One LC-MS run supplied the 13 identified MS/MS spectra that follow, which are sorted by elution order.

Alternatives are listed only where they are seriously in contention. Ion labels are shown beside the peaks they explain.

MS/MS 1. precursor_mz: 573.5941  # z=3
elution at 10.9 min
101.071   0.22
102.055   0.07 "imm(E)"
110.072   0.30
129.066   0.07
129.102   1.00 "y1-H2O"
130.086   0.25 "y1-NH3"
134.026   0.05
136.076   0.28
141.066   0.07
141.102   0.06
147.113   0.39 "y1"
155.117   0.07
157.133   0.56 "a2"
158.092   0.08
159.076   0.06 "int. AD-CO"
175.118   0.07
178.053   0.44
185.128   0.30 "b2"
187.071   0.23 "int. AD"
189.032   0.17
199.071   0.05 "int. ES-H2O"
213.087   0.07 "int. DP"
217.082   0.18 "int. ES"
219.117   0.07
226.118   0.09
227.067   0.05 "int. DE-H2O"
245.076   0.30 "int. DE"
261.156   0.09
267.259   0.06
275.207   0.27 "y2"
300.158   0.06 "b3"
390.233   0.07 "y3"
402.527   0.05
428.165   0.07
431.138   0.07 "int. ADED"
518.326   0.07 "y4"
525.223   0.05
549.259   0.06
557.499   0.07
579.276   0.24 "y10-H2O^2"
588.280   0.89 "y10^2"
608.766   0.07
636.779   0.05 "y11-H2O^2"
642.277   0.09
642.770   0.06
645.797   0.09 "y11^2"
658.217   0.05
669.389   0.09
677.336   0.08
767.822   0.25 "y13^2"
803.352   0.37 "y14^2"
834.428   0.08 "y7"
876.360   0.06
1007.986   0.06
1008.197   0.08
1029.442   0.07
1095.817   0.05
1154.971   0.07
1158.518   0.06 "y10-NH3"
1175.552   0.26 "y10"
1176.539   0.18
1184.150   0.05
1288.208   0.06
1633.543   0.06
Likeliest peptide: IADEDPDESNDKDKK
Conf.: 99%

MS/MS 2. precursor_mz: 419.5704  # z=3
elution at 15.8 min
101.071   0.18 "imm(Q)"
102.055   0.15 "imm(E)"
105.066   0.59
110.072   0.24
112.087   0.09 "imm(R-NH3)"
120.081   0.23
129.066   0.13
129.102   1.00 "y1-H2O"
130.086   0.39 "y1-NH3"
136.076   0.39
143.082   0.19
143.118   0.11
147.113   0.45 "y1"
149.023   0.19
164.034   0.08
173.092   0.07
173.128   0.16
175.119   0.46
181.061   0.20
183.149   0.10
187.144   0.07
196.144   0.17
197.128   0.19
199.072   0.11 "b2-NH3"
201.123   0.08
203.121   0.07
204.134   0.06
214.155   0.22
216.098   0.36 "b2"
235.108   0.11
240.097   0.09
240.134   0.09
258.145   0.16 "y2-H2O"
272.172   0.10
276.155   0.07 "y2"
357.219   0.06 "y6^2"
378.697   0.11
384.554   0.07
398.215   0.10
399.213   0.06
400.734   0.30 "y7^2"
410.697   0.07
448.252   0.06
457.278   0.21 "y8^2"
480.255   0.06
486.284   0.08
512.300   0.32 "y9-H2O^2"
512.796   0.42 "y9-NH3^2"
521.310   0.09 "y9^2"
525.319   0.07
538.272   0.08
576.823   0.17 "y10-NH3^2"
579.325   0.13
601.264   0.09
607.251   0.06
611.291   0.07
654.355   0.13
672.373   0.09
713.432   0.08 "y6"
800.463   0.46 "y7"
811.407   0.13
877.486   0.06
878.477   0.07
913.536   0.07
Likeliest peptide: SQQISARPIEK
Conf.: 99%

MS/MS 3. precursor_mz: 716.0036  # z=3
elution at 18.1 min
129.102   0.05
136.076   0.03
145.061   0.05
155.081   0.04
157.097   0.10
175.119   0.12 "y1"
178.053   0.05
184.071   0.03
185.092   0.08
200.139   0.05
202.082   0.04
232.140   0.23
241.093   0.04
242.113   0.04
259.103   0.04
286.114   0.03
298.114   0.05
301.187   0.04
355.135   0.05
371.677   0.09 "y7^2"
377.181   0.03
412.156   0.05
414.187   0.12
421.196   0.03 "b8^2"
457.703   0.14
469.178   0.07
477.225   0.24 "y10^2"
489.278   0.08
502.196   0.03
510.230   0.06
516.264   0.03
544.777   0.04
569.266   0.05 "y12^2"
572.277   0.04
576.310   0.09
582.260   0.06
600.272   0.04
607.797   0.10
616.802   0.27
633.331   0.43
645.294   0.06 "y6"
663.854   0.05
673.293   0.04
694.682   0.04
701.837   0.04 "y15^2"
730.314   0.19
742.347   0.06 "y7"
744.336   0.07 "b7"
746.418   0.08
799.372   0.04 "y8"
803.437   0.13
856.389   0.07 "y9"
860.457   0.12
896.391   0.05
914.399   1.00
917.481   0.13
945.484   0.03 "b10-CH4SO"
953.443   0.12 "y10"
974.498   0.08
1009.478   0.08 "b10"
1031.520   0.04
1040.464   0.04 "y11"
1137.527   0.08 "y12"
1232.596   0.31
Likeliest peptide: NKPM[Oxidation]GAEPPAPSPGGPPSGNDR
Conf.: 90%

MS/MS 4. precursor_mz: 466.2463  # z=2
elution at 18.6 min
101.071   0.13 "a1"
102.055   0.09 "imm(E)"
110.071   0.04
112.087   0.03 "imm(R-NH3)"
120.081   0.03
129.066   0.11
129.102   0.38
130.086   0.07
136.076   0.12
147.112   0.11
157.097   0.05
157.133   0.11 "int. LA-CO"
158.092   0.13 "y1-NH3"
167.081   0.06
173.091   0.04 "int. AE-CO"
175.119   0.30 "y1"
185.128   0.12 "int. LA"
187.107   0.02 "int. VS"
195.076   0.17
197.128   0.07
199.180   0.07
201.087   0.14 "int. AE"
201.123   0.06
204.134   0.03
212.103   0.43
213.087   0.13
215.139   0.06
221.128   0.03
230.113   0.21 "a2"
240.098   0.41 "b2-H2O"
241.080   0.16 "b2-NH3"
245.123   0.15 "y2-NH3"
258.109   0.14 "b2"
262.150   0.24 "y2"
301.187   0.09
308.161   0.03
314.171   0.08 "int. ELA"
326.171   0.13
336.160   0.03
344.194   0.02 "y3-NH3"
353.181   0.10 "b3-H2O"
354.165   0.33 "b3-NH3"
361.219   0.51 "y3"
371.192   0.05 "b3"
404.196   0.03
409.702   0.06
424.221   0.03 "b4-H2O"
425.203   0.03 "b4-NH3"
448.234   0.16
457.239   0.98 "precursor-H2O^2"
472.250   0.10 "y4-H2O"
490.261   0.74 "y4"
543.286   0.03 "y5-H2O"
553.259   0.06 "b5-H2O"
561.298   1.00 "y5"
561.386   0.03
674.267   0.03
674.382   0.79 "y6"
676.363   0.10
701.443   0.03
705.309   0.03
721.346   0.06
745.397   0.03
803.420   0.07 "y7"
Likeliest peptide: QELAEVSR
Conf.: 99%

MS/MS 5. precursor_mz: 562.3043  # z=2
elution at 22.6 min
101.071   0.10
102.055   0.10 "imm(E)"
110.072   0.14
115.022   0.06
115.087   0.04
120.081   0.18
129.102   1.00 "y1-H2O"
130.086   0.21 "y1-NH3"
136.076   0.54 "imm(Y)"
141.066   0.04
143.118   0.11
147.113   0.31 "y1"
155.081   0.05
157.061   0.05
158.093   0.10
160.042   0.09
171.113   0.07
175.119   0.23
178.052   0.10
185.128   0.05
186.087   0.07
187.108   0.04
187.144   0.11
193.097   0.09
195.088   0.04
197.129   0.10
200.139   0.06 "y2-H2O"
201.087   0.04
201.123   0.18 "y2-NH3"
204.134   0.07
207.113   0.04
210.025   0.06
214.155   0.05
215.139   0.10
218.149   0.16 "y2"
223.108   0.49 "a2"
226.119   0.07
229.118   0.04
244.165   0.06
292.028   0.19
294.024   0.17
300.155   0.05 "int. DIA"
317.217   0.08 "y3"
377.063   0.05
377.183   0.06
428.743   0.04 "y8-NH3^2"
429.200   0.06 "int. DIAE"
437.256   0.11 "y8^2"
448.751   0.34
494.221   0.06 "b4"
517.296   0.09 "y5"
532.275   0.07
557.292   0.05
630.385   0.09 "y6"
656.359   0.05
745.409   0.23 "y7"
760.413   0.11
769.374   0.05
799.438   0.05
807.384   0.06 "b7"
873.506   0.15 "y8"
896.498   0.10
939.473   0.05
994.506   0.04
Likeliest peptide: SYKDIAEVAK
Conf.: 99%

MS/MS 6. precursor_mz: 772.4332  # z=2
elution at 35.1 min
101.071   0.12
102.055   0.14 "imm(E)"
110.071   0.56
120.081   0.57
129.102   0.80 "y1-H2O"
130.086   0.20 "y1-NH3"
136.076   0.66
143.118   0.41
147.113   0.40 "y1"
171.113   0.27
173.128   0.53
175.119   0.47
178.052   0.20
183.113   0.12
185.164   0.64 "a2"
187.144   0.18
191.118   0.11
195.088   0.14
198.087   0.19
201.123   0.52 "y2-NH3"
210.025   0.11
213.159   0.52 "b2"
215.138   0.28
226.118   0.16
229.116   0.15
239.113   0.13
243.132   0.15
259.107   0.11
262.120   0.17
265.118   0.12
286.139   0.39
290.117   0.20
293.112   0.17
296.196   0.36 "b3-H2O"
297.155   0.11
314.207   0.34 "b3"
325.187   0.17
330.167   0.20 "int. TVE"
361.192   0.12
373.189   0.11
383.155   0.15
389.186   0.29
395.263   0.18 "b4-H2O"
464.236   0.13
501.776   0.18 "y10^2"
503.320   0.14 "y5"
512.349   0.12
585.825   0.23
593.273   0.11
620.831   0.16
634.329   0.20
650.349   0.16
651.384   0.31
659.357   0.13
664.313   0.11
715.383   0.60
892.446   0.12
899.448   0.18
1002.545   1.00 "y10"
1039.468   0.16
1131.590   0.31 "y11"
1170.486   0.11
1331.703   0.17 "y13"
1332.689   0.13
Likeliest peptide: IVTVEPSDTVLATAK
Conf.: 90%

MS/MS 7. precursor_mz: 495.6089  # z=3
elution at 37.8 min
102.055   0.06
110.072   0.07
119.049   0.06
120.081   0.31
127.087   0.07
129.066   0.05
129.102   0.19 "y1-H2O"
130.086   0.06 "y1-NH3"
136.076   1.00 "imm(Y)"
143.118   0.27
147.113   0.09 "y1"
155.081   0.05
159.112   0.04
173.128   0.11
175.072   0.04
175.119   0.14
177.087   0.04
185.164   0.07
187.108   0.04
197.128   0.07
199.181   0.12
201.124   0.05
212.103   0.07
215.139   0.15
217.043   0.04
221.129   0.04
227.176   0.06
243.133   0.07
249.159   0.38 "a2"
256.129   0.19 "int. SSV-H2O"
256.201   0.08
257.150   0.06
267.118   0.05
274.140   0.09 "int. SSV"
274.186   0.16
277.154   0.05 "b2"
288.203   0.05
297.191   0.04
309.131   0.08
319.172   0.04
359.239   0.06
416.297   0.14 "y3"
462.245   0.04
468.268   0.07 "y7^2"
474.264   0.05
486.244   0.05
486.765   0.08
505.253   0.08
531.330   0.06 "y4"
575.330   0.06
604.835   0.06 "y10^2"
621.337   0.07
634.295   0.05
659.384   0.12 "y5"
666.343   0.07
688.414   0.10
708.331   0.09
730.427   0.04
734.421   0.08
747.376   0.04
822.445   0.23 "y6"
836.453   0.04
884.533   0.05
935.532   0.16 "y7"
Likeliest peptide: YLSSVLYQDLRK
Conf.: 99%

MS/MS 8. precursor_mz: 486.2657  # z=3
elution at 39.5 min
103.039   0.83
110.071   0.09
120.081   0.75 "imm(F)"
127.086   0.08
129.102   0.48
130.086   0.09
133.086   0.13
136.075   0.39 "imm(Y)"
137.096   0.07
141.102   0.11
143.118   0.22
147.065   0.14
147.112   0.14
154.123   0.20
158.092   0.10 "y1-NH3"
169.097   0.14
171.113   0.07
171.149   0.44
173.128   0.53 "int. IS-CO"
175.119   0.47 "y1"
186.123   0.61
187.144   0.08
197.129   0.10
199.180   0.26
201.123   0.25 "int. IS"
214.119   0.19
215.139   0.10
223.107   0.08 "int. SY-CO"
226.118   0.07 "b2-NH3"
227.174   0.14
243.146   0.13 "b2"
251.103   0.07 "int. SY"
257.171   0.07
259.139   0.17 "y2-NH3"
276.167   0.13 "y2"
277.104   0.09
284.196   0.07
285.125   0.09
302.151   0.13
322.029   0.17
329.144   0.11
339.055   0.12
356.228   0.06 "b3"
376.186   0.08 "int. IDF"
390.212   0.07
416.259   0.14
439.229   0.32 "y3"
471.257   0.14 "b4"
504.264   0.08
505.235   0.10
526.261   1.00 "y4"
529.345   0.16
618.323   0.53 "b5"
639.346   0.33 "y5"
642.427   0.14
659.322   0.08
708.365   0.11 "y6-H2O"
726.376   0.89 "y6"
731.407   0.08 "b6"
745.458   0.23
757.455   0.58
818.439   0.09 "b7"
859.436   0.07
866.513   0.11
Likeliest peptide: NKIDFISLSYTR
Conf.: 99%

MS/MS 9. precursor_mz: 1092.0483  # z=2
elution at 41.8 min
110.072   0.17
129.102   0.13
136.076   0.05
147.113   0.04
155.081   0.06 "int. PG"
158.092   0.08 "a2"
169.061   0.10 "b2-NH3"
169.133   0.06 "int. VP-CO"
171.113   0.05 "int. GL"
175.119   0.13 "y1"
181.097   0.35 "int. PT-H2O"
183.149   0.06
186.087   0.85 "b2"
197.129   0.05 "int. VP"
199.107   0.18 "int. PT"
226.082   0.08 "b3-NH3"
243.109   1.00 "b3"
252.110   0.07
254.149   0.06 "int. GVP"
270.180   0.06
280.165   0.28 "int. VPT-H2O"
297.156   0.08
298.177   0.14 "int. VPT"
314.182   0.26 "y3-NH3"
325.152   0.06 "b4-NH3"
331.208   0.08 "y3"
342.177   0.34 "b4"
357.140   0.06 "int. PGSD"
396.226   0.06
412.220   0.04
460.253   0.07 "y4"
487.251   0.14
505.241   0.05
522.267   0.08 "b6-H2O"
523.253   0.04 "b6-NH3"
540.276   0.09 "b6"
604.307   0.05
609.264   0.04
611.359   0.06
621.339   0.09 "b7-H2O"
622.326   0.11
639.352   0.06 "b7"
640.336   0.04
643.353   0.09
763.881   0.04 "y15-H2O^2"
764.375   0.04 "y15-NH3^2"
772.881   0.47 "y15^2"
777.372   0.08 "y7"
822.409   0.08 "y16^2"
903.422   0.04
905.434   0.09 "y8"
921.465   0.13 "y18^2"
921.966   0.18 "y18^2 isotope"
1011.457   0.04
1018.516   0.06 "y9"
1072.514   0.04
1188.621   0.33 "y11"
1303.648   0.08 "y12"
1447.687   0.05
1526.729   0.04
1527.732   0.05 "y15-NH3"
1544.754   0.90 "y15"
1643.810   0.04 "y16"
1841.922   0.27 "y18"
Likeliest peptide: NAGVPTVPGSDGLLQSTEEGVR
Conf.: 99%

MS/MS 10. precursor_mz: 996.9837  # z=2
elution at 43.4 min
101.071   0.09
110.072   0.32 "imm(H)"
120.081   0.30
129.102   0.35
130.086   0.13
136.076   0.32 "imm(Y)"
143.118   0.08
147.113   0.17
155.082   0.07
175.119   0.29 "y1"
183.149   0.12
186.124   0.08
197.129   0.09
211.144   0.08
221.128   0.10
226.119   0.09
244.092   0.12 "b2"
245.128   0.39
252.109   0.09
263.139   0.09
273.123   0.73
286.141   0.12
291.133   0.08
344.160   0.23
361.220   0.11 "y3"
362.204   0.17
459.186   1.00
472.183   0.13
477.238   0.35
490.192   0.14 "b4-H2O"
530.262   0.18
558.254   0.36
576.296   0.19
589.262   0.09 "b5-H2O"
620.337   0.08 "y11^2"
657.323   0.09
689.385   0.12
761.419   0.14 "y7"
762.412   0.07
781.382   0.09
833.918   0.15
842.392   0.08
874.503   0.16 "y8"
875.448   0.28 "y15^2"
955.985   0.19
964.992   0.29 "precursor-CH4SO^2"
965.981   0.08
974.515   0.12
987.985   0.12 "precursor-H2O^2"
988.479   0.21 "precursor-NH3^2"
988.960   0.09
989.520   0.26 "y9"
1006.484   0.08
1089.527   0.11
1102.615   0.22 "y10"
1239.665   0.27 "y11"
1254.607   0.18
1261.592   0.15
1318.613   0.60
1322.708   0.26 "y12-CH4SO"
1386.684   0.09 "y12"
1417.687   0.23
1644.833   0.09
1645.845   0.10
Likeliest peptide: ENYTVM[Oxidation]HLDLASLESVR
Conf.: 90%

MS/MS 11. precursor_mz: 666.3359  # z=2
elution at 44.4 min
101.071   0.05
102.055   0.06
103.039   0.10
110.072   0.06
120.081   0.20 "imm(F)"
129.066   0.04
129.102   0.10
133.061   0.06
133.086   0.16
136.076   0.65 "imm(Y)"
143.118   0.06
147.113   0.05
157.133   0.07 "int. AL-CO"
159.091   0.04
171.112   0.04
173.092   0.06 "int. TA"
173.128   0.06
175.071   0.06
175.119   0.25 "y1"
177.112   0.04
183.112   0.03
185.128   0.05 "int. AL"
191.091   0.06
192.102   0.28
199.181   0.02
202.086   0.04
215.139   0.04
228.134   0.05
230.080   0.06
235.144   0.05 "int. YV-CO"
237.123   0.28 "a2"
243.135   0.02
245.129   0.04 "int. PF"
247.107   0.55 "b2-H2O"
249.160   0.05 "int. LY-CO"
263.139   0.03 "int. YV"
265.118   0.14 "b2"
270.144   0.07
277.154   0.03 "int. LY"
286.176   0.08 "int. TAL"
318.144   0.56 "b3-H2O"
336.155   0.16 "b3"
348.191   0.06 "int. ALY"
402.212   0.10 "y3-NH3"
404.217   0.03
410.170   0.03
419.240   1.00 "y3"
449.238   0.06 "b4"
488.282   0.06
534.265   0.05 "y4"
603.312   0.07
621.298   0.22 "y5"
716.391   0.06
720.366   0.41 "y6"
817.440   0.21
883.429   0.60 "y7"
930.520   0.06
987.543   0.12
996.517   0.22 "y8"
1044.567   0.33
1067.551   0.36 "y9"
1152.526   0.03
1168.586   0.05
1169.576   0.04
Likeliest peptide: YTALYVSDPFR
Conf.: 99%
Looks chimeric with: SSIGGLTLDELAR (2+), giving 175.07 b2; 488.28 y4; 603.31 y5; 716.39 y6; 817.44 y7; 930.52 y8; 987.54 y9; 1044.57 y10

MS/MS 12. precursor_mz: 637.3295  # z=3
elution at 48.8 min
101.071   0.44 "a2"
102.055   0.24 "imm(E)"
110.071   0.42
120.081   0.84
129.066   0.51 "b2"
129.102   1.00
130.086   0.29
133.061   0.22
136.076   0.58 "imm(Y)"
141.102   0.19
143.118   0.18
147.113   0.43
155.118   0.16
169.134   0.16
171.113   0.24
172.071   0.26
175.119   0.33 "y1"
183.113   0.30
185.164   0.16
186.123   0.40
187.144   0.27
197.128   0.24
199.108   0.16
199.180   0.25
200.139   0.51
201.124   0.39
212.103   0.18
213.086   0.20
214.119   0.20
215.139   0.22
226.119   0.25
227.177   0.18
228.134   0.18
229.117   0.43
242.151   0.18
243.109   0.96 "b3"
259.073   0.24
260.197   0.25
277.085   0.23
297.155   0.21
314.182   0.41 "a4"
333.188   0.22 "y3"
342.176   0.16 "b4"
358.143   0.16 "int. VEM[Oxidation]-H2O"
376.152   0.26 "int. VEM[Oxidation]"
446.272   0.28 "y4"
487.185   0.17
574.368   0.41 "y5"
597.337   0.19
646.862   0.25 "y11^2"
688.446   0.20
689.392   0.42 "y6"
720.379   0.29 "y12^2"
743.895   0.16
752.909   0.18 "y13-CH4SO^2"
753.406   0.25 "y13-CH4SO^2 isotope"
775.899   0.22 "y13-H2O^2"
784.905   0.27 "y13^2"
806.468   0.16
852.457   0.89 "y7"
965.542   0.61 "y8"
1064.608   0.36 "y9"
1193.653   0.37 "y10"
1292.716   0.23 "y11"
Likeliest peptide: AGNVEM[Oxidation]VEVIYDKLTGR
Conf.: 99%

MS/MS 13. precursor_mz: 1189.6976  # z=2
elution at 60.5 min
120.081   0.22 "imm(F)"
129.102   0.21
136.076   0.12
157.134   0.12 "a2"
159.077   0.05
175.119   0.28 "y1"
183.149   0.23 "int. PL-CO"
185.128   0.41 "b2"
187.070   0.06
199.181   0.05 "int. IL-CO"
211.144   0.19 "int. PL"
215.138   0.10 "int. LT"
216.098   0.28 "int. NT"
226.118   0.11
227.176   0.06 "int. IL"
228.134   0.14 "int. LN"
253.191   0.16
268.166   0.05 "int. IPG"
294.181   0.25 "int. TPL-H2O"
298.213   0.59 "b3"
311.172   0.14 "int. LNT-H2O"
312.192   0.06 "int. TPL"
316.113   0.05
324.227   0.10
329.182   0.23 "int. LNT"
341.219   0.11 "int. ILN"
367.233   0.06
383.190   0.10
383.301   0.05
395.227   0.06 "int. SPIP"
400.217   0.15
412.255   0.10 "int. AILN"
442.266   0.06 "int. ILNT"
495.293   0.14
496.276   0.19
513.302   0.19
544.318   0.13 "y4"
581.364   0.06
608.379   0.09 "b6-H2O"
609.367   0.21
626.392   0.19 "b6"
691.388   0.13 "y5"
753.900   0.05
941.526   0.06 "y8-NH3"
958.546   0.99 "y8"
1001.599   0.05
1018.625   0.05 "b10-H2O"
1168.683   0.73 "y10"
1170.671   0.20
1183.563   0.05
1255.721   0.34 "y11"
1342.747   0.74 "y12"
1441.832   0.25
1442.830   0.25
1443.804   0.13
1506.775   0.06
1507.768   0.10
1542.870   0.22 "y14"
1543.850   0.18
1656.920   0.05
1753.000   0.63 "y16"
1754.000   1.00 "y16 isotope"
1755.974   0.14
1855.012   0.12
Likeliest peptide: LAILNTPLTVSSPIPGLFQQLR
Conf.: 99%

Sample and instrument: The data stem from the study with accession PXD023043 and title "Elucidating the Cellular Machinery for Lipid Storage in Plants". The sample comes from Nicotiana benthamiana. Leaf lysate GFP-Trap affinity capture, SDS elution, stacking-gel concentration, reduction/alkylation, in-gel trypsin digestion; nanoLC (EASY-nLC 1000, PepMap C18) MS/MS on Q Exactive. Sample conditions: material: leaf GFP affinity capture eluate; extract: GFP-Trap pull-down, in-gel trypsin digest. Digestion: trypsin. What were the spectra measured on? Q Exactive.